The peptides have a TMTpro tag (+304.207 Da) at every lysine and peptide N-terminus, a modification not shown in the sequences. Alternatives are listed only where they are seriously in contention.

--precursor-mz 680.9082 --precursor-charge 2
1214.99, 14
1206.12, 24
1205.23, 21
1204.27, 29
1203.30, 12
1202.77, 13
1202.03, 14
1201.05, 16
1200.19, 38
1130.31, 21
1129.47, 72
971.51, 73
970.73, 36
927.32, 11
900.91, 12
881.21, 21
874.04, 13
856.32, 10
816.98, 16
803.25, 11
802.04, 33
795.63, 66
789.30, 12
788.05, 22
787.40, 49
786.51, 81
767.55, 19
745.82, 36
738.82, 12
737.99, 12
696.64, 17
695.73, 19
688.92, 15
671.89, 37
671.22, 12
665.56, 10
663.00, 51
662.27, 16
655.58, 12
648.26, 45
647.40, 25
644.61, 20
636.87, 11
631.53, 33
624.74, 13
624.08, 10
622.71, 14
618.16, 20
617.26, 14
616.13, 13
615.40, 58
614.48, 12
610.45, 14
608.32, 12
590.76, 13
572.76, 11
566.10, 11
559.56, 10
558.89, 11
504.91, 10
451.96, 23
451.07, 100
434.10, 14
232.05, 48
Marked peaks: 232.05 y2 | 434.10 b1 | 504.91 b2 | 618.16 b3 | 671.22 b4-H2O | 671.89 precursor-H2O^2 | 856.32 y8 | 927.32 y9 | 1129.47 b8 | 1130.31 b8 isotope
Proposed peptide: EALAVLIDGR
Reliability: 90%
Mods: only the fixed ones | Chemical formula: C54[13C]7H106N14[15N]2O18 | Calculated mass: 1359.8047 Da | Error: -2.1 ppm | Matched intensity: 16% | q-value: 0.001 | Order taken from the database: A4-D8, G9-R10

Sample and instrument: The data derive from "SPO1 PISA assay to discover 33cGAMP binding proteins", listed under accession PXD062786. Sample origin: Bacillus phage SPO1. Recorded for this sample: material: phage-infected cell lysate; extract: soluble protein after heat treatment (PISA); multiplexed conditions: buffer control, 3′3′-cGAMP 200 µM, 3′3′-cGG 200 µM; heat gradient 48–58 °C. The proteins underwent trypsin digestion. Fragment spectra were generated by CID and measured on Orbitrap Eclipse. Fragment tolerance: 0.5 m/z.